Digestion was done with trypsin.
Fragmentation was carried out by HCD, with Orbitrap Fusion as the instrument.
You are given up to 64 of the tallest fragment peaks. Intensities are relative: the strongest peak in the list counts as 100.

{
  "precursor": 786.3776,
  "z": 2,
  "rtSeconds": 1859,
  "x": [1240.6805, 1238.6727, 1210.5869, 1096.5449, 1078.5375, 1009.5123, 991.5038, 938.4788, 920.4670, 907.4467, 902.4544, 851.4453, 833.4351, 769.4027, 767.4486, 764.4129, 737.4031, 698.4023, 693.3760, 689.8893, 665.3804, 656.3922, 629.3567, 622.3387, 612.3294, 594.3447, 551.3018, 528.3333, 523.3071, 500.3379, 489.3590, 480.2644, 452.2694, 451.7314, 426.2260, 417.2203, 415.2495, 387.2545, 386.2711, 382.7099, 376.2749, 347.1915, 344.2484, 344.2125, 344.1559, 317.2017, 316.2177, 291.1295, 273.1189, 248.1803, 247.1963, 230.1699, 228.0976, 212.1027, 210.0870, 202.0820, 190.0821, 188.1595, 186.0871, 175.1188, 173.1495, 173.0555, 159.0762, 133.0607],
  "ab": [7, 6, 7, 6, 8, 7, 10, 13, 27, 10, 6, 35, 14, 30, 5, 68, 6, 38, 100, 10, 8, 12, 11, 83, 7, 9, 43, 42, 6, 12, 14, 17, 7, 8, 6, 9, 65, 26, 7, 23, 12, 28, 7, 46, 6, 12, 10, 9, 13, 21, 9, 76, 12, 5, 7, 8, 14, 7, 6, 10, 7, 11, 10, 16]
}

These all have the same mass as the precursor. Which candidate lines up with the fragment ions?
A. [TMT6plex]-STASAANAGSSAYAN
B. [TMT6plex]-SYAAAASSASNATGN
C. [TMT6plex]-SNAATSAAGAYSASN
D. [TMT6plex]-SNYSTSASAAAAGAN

Answer: B

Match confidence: 99%
Peak labels: 693.3760 (b5) | 622.3387 (b4) | 230.1699 (tag ion) | 764.4129 (b6) | 551.3018 (b3) | 851.4453 (b7) | 920.4670 (b8-H2O) | 480.2644 (b2) | 133.0607 (y1) | 190.0821 (y2) | 833.4351 (b7-H2O) | 273.1189 (y3-H2O) | 938.4788 (b8) | 317.2017 (b1) | 173.0555 (y2-NH3) | 991.5038 (b9-H2O) | 159.0762 (AS internal) | 291.1295 (y3) | 594.3447 (a4) | 665.3804 (a5) | 202.0820 (SN internal) | 1078.5375 (b10-H2O) | 1210.5869 (b11) | 452.2694 (a2) | 1009.5123 (b9) | 344.1559 (y4-H2O) | 523.3071 (a3) | 1096.5449 (b10) | 186.0871 (NA internal)